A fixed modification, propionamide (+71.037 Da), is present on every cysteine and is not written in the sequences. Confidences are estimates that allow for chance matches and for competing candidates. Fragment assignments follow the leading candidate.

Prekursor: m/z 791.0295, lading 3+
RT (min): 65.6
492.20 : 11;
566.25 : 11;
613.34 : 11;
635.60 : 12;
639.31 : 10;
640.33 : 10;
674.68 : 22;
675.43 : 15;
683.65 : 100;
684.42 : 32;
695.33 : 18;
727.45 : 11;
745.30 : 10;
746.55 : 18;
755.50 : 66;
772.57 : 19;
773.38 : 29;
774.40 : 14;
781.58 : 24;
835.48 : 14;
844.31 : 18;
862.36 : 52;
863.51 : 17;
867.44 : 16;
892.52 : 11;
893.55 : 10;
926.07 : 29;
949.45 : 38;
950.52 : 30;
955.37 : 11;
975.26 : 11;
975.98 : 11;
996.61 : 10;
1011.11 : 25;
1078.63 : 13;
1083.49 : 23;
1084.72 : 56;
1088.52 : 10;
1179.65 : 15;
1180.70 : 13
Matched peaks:
y10: 1083.49
y14²⁺: 755.50
b5: 492.20
b18²⁺: 926.07
b20²⁺: 1011.11
b21²⁺: 1084.72
y8-H2O: 835.48
b8-H2O: 745.30
b9-H2O: 844.31
b9 or y16²⁺: 862.36
Possible sequences:
- FTAGN(deam)GVDVPDTLDDSNMVAFGK [0.55]
Precursor neutral mass: 2370.067 Da

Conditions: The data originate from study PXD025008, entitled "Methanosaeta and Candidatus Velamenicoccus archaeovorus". Digestion was done with trypsin. MS/MS on LTQ Orbitrap Velos, fragmentation by CID. Fragments were measured at unit resolution, so match them within 0.5 m/z.